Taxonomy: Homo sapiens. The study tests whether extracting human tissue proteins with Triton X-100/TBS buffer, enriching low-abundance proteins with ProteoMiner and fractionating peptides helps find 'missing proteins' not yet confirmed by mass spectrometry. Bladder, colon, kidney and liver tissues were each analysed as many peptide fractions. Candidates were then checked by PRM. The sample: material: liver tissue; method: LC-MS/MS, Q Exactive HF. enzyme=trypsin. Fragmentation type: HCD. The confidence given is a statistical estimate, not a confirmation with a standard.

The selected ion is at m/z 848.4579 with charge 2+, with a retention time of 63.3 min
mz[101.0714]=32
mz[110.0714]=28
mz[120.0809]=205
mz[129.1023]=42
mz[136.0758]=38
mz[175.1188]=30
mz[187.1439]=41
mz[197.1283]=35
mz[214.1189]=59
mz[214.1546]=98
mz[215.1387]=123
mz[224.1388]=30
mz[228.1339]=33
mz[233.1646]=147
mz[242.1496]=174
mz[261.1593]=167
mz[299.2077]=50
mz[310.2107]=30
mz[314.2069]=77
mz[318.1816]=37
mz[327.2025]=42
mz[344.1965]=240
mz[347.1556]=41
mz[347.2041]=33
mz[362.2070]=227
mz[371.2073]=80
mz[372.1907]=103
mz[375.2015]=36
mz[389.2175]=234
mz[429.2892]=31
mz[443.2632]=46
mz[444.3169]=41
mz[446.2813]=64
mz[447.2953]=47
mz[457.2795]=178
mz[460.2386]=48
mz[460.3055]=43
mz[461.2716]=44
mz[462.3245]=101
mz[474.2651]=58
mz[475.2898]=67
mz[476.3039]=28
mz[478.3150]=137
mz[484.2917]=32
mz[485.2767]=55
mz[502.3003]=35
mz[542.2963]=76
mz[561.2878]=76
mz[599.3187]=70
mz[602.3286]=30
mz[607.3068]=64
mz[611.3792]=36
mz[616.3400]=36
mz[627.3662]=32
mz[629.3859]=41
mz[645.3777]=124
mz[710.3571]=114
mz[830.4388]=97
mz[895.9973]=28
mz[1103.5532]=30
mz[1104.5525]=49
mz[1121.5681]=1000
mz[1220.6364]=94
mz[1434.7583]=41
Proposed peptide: FITLVPSNLPHEATR selected as M+1
P(correct): 90%
Monoisotopic mass: 1693.9152 Da | Backbone bonds with an ion: 7 of 14 | Protein's organism: Homo sapiens | Measured neutral mass: 1694.901 Da (M+1 peak)
Interpreted peaks:
- y1, 175.1188
- y3, 347.2041
- y6, 710.3571
- y10, 1121.5681
- y10++, 561.2878
- y11, 1220.6364
- y13, 1434.7583
- b2, 261.1593
- b3, 362.2070
- b4, 475.2898
- y8-H2O++, 460.2386
- y10-H2O, 1103.5532
- b3-H2O, 344.1965
- b4-H2O, 457.2795
- a2, 233.1646
- a4, 447.2953
- internal IT-CO, 187.1439
- internal VP, 197.1283
- internal IT, 215.1387
- internal NL, 228.1339
- internal LVP, 310.2107
- internal TLV, 314.2069
- imm(H), 110.0714
- imm(F), 120.0809
- y10-H2O isotope, 1104.5525